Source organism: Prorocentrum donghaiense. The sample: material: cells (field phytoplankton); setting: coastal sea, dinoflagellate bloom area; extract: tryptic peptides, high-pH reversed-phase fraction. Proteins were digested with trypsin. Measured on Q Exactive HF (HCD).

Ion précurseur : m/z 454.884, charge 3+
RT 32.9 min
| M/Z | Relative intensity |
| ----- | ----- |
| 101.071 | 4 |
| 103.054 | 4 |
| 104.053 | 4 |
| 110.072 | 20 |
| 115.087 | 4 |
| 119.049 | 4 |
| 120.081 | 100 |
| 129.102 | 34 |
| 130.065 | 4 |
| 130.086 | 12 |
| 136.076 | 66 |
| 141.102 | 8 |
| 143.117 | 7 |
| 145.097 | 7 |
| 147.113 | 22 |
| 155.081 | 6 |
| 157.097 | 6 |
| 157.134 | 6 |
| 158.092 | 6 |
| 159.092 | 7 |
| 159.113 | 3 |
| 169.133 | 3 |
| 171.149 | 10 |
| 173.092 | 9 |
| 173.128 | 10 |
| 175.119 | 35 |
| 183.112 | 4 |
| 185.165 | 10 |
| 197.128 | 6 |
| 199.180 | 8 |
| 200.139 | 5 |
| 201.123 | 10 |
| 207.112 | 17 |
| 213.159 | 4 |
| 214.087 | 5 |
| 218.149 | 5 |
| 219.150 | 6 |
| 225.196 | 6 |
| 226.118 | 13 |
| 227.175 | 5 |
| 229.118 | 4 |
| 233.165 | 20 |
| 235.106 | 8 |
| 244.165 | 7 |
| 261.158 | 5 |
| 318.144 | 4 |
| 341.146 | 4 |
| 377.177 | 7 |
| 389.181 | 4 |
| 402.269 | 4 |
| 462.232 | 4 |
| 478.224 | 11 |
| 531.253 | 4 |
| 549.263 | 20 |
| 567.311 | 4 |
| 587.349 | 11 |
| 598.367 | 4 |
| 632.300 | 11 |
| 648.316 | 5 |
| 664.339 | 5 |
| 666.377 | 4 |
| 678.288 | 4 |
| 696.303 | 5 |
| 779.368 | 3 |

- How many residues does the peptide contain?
  12 residues long.

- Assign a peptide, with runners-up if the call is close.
  YATALFM[Oxidation]ATSDR - very strong, 99%

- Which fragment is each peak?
  120.081  immonium F
136.076  immonium Y
175.119  y1
549.263  y5
233.165  int(LF-CO)
207.112  a2
478.224  y4
632.300  y6-CH4SO
173.092  int(AT)
235.106  b2
377.177  y3
145.097  int(AT-CO)
158.092  y1-NH3
155.081  int(AT-H2O)
696.303  y6
261.158  int(LF)
104.053  immonium M
318.144  b3-H2O
389.181  b4-H2O
531.253  y5-H2O
678.288  y6-H2O
779.368  y7-CH4SO

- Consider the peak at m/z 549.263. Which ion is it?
  m/z 549.263 is due to y5, that is, the last 5 residues (ATSDR), charge 1+.

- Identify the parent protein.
  Uncharacterized protein (PCOR1329_LOCUS84160, A0ABN9YAU3, Prorocentrum cordatum), residues 57 to 68.